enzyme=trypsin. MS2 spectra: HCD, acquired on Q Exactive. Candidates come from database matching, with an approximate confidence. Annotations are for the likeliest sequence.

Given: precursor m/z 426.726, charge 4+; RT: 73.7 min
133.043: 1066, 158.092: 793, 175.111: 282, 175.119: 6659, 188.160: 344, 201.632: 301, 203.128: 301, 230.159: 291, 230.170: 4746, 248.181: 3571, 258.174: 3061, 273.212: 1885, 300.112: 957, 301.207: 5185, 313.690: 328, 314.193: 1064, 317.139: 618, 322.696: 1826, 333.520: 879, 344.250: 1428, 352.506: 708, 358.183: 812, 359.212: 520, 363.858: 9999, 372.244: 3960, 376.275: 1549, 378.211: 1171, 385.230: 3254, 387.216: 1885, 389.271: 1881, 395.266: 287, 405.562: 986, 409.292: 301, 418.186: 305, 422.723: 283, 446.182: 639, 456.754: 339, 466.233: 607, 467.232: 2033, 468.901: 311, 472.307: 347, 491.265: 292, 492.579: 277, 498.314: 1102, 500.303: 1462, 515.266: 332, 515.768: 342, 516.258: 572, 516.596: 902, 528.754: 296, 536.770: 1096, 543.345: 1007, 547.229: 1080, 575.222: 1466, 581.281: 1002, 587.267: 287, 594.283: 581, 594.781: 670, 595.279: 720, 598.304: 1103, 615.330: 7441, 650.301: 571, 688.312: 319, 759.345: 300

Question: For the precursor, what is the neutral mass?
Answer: 1702.875 Da, calculated as (m/z − 1.00728) × 4.

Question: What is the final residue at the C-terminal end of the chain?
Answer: Arginine [R].

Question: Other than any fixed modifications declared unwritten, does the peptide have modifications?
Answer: Yes. Present: a TMT 6/10/11-plex tag on the N-terminus and carbamidomethylation on C5.

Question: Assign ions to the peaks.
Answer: 175.119 is y1; 201.632 is y3++; 258.174 is y4++; 322.696 is y5++; 387.216 is y6++; 363.858 is y8+++; 301.207 is b1; 372.244 is b2; 500.303 is b3; 615.330 is b4; 466.233 is b6++; 595.279 is b8++; 158.092 is y1-NH3; 314.193 is y2-NH3; 385.230 is y3-NH3; 498.314 is y4-NH3; 313.690 is y5-H2O++; 378.211 is y6-H2O++; 456.754 is y7-NH3++; 536.770 is y8-NH3++; 594.283 is y9-NH3++; 598.304 is b4-NH3; 273.212 is a1; 344.250 is a2; 472.307 is a3; 317.139 is internal-C(cam)R; 446.182 is internal-C(cam)RE; 575.222 is internal-C(cam)REE; 133.043 is immonium C(cam); 230.170 is intact tag; 594.781 is y9-NH3++ 13C

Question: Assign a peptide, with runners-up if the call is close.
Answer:
* (tmt)-AAQDC(cam)REELARR, 99%

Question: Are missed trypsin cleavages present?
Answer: Number missed: 2, directly after R6 and R11.

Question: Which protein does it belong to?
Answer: Torsin-4A (TOR4A, Q9NXH8), residues 235 to 246.